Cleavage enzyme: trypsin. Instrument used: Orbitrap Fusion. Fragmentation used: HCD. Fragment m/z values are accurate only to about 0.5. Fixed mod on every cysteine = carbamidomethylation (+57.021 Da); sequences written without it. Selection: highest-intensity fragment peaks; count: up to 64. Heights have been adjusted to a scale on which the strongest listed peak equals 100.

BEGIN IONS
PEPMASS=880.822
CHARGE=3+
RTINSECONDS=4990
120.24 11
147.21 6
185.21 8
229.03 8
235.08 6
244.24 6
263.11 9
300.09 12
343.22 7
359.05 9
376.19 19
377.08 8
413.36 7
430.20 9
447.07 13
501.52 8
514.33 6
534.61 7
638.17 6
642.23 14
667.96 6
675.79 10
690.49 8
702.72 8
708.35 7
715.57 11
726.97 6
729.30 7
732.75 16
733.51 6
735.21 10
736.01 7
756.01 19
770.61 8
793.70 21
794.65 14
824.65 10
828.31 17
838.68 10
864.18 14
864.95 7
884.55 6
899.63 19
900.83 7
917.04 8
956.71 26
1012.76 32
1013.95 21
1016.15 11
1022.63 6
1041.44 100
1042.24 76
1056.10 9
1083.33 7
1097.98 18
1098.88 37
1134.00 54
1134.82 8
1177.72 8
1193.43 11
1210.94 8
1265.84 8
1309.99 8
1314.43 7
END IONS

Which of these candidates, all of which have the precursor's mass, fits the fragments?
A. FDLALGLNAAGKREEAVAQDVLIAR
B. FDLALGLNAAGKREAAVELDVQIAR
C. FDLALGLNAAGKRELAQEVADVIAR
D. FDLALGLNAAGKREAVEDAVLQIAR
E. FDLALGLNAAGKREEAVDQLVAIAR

Answer: E (FDLALGLNAAGKREEAVDQLVAIAR). How many b and y ions match? 13 for A, 12 for B, 11 for C, 12 for D and 15 for E.

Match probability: 0.99
Peak annotations: y3 359.05; y4 430.20; y6 642.23; y7 770.61; y13++ 735.21; y15++ 828.31; y19++ 1012.76; y20++ 1041.44; y21++ 1097.98; b2 263.11; b3 376.19; b4 447.07; y2-NH3 229.03; a2 235.08; b15++ or y23+++ 793.70